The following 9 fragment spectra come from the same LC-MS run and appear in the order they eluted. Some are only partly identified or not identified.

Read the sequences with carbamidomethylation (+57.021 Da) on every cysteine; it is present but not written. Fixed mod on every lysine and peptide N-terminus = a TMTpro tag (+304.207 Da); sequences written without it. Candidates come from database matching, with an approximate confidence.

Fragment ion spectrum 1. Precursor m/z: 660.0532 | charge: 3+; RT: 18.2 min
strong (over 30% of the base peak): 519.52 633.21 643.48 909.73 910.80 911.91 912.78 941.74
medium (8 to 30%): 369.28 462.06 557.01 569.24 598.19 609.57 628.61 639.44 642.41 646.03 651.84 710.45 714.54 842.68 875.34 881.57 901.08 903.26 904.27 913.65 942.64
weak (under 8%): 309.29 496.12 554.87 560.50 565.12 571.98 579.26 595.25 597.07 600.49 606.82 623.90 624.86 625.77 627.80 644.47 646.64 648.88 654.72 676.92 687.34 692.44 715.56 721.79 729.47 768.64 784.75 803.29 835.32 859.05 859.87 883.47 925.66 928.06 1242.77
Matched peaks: 714.54 = y7, 842.68 = y9 +GA, 941.74 = y10 +V, 369.28 = b1 2+ +K, 462.06 = b3 2+ +GQ, 519.52 = b4 2+ +D, 569.24 = b5 2+ +V, 633.21 = b7 2+ +GA, 600.49 = y6-NH3, 715.56 = y7 iso1, 942.64 = y10 iso1
Sequence: KGQDVGAPNGALSR
Probability correct: 0.98
Modified residues: only the fixed ones
Monoisotopic mass: 1977.1253 Da
Mass error: +6.3 ppm
From protein: Zinc fingers and homeoboxes protein 2 (ZHX2, Q9Y6X8)

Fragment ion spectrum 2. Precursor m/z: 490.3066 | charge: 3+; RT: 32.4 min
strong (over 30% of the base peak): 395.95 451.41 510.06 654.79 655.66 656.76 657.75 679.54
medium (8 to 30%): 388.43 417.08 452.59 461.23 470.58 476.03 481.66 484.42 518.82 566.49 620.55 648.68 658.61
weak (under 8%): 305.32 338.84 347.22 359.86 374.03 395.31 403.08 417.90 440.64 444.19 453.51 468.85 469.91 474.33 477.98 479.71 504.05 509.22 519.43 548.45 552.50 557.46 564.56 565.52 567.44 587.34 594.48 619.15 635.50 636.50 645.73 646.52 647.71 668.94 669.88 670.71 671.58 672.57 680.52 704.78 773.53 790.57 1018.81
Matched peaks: 451.41 = y1 +K, 566.49 = y2 +D, 679.54 = y3 +L, 461.23 = b1 +R, 790.57 = b4 +LTD, 395.95 = b4 2+, 1018.81 = b6 +LD, 510.06 = b6 2+, 548.45 = y2-H2O, 557.46 = b2-NH3, 484.42 = p-H2O 3+, 567.44 = y2 iso1, 680.52 = y3 iso1
Sequence: RLTDLDK
Probability correct: 0.60

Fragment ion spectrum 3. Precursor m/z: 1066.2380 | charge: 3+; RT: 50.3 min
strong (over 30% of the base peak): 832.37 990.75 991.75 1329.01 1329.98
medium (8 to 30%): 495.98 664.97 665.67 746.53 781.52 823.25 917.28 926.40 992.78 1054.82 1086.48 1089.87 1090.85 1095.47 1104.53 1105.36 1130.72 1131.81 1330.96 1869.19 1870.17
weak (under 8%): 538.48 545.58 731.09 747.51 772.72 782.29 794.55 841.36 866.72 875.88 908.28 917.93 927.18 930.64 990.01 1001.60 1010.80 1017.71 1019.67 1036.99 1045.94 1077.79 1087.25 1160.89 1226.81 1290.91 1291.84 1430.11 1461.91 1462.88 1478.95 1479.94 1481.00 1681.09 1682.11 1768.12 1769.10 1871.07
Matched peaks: 538.48 = y2 +SK, 794.55 = y4 +QQ, 990.75 = y6 +PV, 495.98 = y6 2+, 1089.87 = y7 +V, 545.58 = y7 2+, 1160.89 = y8 +A, 1329.01 = y10 +PA, 664.97 = y10 2+, 1430.11 = y11 +T, 746.53 = b4, 930.64 = b6 +PS, 1017.71 = b7 +S, 1130.72 = b8 +I, 1478.95 = b11 +CST, 1681.09 = b13 +TT, 1768.12 = b14 +S, 1869.19 = b15 +T, 1054.82 = b18 2+ +PAA, 1104.53 = b19 2+ +V, 1461.91 = b11-NH3, 781.52 = b12-H2O 2+, 832.37 = b13-H2O 2+, 1095.47 = b19-H2O 2+, 747.51 = b4 iso1, 991.75 = y6 iso1, 1131.81 = b8 iso1, 1329.98 = y10 iso1, 1462.88 = b11-NH3 iso1, 1479.94 = b11 iso1, 1682.11 = b13 iso1, 1769.10 = b14 iso1, 1870.17 = b15 iso1
Sequence: AQNQPSSICSTTTSTPAAVPVQQSK
Probability correct: 0.99
Modified residues: only the fixed ones
Monoisotopic mass: 3195.6691 Da
Mass error: +7.2 ppm
From protein: AF4/FMR2 family member 3 (AFF3, P51826)

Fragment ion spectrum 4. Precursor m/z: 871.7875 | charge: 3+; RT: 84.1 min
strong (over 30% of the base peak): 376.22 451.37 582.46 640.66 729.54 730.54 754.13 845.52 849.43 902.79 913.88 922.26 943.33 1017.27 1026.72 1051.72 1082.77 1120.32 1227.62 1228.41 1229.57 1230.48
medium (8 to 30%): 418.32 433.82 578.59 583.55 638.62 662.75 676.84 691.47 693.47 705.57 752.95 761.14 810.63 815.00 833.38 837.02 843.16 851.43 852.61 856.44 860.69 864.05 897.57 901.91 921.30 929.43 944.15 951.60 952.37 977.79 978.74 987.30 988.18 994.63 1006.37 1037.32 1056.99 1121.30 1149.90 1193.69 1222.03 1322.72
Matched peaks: 451.37 = y1 +K, 582.46 = y2 +M, 729.54 = y3 +F, 433.82 = y4 2+ +H, 994.63 = y5 +Q, 376.22 = b1 +A, 849.43 = b5, 1193.69 = b8 +SQE, 1322.72 = b9 +E, 754.13 = b11 2+ +LA, 810.63 = b12 2+ +L, 943.33 = b14 2+ +QH, 583.55 = y2 iso1
Sequence: APCSESQEELALQHFMK
Probability correct: 0.99
Modified residues: only the fixed ones
Monoisotopic mass: 2612.3224 Da
Mass error: +7.0 ppm
From protein: TNF receptor-associated factor 1 (TRAF1, Q13077)

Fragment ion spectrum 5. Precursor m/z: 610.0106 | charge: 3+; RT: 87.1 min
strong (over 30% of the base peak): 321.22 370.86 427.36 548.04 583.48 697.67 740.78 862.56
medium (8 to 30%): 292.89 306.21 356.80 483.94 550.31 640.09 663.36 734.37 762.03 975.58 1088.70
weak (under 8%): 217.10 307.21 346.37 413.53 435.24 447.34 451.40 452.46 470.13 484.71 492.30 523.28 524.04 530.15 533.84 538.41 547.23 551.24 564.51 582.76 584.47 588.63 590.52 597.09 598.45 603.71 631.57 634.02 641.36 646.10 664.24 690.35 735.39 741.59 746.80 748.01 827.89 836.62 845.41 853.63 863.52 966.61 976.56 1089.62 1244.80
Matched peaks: 306.21 = y2 +MR, 435.24 = y3 +E, 550.31 = y4 +D, 663.36 = y5 +L, 734.37 = y6 +A, 862.56 = y7 +Q, 975.58 = y8 +L, 1088.70 = y9 +L, 1244.80 = y11 +GV, 447.34 = b2 +AA, 292.89 = b3 2+ +H, 641.36 = b4 +G, 321.22 = b4 2+, 370.86 = b5 2+ +V, 853.63 = b6 +L, 427.36 = b6 2+, 966.61 = b7 +L, 483.94 = b7 2+, 548.04 = b8 2+ +Q, 583.48 = b9 2+ +A, 640.09 = b10 2+ +L, 697.67 = b11 2+ +D, 762.03 = b12 2+ +E, 845.41 = y7-NH3, 551.24 = y4 iso1, 664.24 = y5 iso1, 735.39 = y6 iso1, 863.52 = y7 iso1, 976.56 = y8 iso1, 1089.62 = y9 iso1
Sequence: AAHGVLLQALDEMR
Probability correct: 0.99
Modified residues: only the fixed ones
Monoisotopic mass: 1826.9997 Da
Mass error: +5.6 ppm
From protein: Immunity-related GTPase family Q protein (IRGQ, Q8WZA9)

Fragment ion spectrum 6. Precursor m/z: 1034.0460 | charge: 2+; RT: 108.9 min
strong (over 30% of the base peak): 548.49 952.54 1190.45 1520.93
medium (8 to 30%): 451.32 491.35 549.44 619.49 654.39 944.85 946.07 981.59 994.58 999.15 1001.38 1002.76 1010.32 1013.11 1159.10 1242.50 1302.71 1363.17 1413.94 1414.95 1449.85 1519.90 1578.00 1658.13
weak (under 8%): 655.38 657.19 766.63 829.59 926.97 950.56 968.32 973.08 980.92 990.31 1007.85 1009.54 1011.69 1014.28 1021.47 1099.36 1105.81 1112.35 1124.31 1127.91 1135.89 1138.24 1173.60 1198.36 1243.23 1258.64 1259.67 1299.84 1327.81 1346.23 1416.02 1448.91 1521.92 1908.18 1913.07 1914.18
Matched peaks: 451.32 = y1 +K, 548.49 = y2 +P, 619.49 = y3 +A, 766.63 = y4 +F, 1413.94 = y9, 491.35 = b1 +W, 654.39 = b2 +Y, 1009.54 = b5 +PEE, 1448.91 = b8 +YEF, 1519.90 = b9 +A, 1299.84 = y8-NH3, 981.59 = a5, 549.44 = y2 iso1, 655.38 = b2 iso1
Sequence: WYPEEYEFAPK
Probability correct: 0.90
Modified residues: only the fixed ones
Monoisotopic mass: 2066.0646 Da
Mass error: +6.2 ppm
From protein: Oligoribonuclease, mitochondrial (REXO2, Q9Y3B8)

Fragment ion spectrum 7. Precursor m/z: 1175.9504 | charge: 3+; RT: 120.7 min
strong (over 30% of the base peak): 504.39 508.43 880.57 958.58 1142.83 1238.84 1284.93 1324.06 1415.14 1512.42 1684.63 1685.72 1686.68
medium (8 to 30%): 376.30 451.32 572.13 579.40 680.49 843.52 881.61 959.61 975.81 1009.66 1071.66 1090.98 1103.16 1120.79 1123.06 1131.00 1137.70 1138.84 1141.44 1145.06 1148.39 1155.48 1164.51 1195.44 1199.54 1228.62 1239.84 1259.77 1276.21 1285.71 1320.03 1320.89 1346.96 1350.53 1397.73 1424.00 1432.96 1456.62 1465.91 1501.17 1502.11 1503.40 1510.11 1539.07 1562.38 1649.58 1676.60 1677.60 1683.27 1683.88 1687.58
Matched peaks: 451.32 = y1 +K, 508.43 = y2 +G, 579.40 = y3 +A, 680.49 = y4 +T, 880.57 = y6 +SL, 1009.66 = y7 +E, 1137.70 = y8 +Q, 1238.84 = y9 +T, 1432.96 = y11 +GH, 975.81 = y16 2+, 1090.98 = y18 2+ +TE, 1164.51 = y19 2+ +F, 1284.93 = y22 2+ +LAG, 376.30 = b1 +A, 504.39 = b2 +Q, 843.52 = b5 +PLE, 958.58 = b6 +D, 1071.66 = b7 +L, 1142.83 = b8 +A, 1145.06 = b19 2+, 1195.44 = b20 2+ +T, 1324.06 = b22 2+ +QE, 1424.00 = b24 2+ +SL, 1510.11 = b26 2+ +TA, 1397.73 = y24-H2O 2+, 881.61 = y6 iso1, 959.61 = b6 iso1, 1138.84 = y8 iso1, 1239.84 = y9 iso1
Sequence: AQPLEDLAGFTELSETSGHTQESLTAGK
Probability correct: 0.99
Modified residues: only the fixed ones
Monoisotopic mass: 3524.8132 Da
Mass error: +4.6 ppm
From protein: Proliferation marker protein Ki-67 (MKI67, P46013)

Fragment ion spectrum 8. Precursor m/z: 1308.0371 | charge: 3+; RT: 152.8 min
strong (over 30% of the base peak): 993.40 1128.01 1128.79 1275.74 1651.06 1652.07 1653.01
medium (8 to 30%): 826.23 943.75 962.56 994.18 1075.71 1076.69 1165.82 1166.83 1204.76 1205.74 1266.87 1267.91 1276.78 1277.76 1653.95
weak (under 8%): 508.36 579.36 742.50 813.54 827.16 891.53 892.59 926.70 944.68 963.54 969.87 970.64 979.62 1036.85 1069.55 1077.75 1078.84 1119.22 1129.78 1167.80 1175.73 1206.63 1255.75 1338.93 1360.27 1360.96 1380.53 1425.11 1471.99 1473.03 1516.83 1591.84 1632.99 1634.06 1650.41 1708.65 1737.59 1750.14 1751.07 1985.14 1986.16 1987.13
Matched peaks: 508.36 = y2 +GK, 579.36 = y3 +A, 742.50 = y4 +Y, 813.54 = y5 +A, 926.70 = y6 +L, 1165.82 = y9 +PAA, 1266.87 = y10 +T, 1651.06 = y14, 826.23 = y14 2+, 1750.14 = y15 +V, 969.87 = y17 2+ +ST, 891.53 = b5, 962.56 = b6 +A, 1204.76 = b8 +IE, 1275.74 = b9 +A, 943.75 = b15 2+, 1985.14 = b16 +V, 993.40 = b16 2+, 1036.85 = b17 2+ +S, 979.62 = y7-H2O, 1632.99 = y14-H2O, 1634.06 = y14-NH3, 1128.01 = b19-H2O 2+, 1075.71 = b7 or y19 2+, 892.59 = b5 iso1, 963.54 = b6 iso1, 1166.83 = y9 iso1, 1205.74 = b8 iso1, 1267.91 = y10 iso1, 1276.78 = b9 iso1, 1986.16 = b16 iso1
Sequence: CGQQLAIEAPVDADLVSTVPESATPAALAYAGK
Probability correct: 0.99
Modified residues: only the fixed ones
Monoisotopic mass: 3921.0691 Da
Mass error: +5.2 ppm
From protein: Amidophosphoribosyltransferase (PPAT, Q06203)

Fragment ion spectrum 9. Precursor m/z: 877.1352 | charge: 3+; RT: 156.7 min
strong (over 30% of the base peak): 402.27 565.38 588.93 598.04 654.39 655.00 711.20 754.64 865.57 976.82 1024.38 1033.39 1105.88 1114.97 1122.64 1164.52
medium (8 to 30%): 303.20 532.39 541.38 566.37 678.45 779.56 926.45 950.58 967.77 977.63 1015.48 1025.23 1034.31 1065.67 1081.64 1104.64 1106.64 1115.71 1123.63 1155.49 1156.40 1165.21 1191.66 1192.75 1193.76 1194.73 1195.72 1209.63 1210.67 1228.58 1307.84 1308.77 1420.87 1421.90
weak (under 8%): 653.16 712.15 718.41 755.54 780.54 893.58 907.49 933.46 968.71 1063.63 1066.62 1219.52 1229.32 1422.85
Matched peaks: 303.20 = y3 +GAR, 402.27 = y4 +V, 565.38 = y5 +Y, 678.45 = y6 +L, 779.56 = y7 +T, 893.58 = y8 +N, 950.58 = y9 +G, 1065.67 = y10 +D, 1122.64 = y11 +G, 1209.63 = y12 +S, 865.57 = b5, 1081.64 = b7 +DT, 541.38 = b7 2+, 1194.73 = b8 +L, 598.04 = b8 2+, 1307.84 = b9 +L, 654.39 = b9 2+, 1420.87 = b10 +L, 711.20 = b10 2+, 754.64 = b11 2+ +S, 926.45 = b15 2+, 976.82 = b16 2+ +T, 1033.39 = b17 2+ +L, 1114.97 = b18 2+ +Y, 1164.52 = b19 2+ +V, 1192.75 = b20 2+ +G, 1228.58 = b21 2+ +A, 933.46 = y9-NH3, 1104.64 = y11-H2O, 1191.66 = y12-H2O, 1063.63 = b7-H2O, 967.77 = b16-H2O 2+, 1024.38 = b17-H2O 2+, 1105.88 = b18-H2O 2+, 566.37 = y5 iso1, 780.54 = y7 iso1, 1066.62 = y10 iso1, 1123.63 = y11 iso1, 1195.72 = b8 iso1, 1210.67 = y12 iso1, 1308.77 = b9 iso1, 1421.90 = b10 iso1
Sequence: GLQDFDTLLLSGDGNTLYVGAR
Probability correct: 0.99
Modified residues: only the fixed ones
Monoisotopic mass: 2628.3720 Da
Mass error: +4.5 ppm
From protein: Semaphorin-4A (SEMA4A, Q9H3S1)

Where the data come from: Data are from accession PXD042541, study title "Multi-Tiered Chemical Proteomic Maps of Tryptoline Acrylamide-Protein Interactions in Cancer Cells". Origin (species): Homo sapiens. Human cancer cells treated with alkynylated stereoprobes; labelled proteins enriched and analysed by multiplexed chemoproteomic LC-MS/MS on Orbitrap Fusion/Eclipse. The sample: strain: Ramos; material: cells. Digestion enzyme: trypsin. Note that fragmentation was by CID. Fragments were measured at unit resolution, so match them within 0.5 m/z.